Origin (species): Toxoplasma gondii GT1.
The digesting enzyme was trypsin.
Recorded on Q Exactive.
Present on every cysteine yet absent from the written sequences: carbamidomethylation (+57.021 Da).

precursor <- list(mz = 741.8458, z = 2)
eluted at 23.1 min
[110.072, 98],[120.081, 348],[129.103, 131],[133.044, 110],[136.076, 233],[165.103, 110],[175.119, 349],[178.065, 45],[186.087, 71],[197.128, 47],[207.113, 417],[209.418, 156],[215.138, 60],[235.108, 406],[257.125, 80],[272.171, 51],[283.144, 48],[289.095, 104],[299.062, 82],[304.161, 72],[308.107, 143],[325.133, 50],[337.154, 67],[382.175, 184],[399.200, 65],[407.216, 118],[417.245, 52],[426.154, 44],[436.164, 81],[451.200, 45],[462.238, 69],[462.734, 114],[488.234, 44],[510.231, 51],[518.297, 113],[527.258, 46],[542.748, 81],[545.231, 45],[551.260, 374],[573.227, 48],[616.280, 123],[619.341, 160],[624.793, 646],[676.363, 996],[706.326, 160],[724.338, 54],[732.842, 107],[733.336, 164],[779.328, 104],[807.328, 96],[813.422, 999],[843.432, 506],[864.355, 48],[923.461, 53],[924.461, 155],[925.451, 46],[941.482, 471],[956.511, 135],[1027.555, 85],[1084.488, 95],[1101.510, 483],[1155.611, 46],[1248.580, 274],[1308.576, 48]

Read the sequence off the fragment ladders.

With a charge of 2+, the precursor at m/z 741.8458 amounts to 1481.677 Da as a neutral molecule.

y series, read from the C-terminus, beginning at water plus a proton (19.018):
y1 175.119: +156.101 = R
y2 304.161: +129.042 = E
y3 417.245: +113.084 = L/I
y4 518.297: +101.052 = T
y5 619.341: +101.044 = T
y6 676.363: +57.022 = G
y7 813.422: +137.059 = H
y8 941.482: +128.060 = Q
y9 1101.510: +160.028 = C(+57.02)
y10 1248.580: +147.070 = F
Gap between the last y ion and the whole peptide (MH+): 234.10 = tentatively A + Y, or F + S, or H + P, order unknown

Stepping through the b ions from the N-terminus, beginning from a proton (1.007):
b2 235.108: +234.101 = tentatively A + Y, or F + S, or H + P, order unknown
b3 382.175: +147.067 = F
b ion 807.328: +425.153 = a gap, not read here
b ion 864.355: +57.027 = G
b ion 1308.576: +444.221 = a gap, not read here
Interval from the last b ion to the full peptide (MH+ less H2O): 156.10 = R

Together the steps give <gap 234.101>FCQHGTTLER, with each open stretch written as its mass. Each L may be isoleucine.

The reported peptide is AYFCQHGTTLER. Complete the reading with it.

- AY: calculated 234.100, observed 234.101
Its calculated mass is 1481.672 Da, and the precursor gives 1481.677.

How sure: 99%
Matched peaks: 175.119: y1, 304.161: y2, 417.245: y3, 518.297: y4, 619.341: y5, 676.363: y6, 813.422: y7, 407.216: y7²⁺, 941.482: y8, 1101.510: y9, 551.260: y9²⁺, 1248.580: y10, 624.793: y10²⁺, 706.326: y11²⁺, 235.108: b2, 382.175: b3, 807.328: b6, 864.355: b7, 1308.576: b11, 924.461: y8-NH3, 462.238: y8-H2O²⁺, 462.734: y8-NH3²⁺, 1084.488: y9-NH3, 542.748: y9-NH3²⁺, 616.280: y10-NH3²⁺, 207.113: a2, 779.328: a6, 732.842: p-H2O²⁺, 733.336: p-NH3²⁺, 197.128: int. TL-H2O, 215.138: int. TL, 289.095: int. CQ, 308.107: int. FC, 426.154: int. CQH, 436.164: int. FCQ, 573.227: int. FCQH, 110.072: immonium H, 120.081: immonium F, 133.044: immonium C(cam), 136.076: immonium Y
Probable second peptide in the scan: NAAAQALPATPQSSR [z=2] - 186.087: b2, 257.125: b3, 527.258: b6, 843.432: y8, 956.511: y9, 1027.555: y10, 1155.611: y11